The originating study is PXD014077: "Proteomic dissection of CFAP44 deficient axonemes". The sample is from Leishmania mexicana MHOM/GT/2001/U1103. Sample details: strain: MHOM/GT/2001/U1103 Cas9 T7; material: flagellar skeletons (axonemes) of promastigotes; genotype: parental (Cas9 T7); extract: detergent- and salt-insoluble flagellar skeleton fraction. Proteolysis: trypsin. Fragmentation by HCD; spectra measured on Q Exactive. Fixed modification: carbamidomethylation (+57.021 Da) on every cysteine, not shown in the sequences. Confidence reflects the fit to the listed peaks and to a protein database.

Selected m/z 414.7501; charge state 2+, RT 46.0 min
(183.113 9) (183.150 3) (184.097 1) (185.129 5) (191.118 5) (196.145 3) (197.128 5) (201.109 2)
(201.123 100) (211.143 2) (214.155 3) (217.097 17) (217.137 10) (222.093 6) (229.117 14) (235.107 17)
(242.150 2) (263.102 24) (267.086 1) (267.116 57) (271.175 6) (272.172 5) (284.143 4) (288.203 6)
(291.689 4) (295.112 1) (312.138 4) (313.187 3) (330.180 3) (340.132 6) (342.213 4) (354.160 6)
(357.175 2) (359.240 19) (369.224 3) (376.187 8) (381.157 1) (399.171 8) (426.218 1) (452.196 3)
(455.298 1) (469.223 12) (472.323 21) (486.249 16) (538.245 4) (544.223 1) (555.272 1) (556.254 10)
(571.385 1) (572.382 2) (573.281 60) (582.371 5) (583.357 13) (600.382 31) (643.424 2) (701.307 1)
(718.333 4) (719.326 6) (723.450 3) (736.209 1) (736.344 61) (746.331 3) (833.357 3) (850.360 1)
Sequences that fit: {"DLQLALR": 0.45, "DIQLALR": 0.45}
I/L variants: identical fragment masses.
Measured neutral mass: 827.486 Da
Matched peaks (best match): 201.123 [a2], 600.382 [y5], 472.323 [y4], 359.240 [y3], 229.117 [b2], 583.357 [y5-NH3], 288.203 [y2], 271.175 [y2-NH3], 342.213 [y3-NH3], 313.187 [internal QLA], 357.175 [b3], 455.298 [y4-NH3]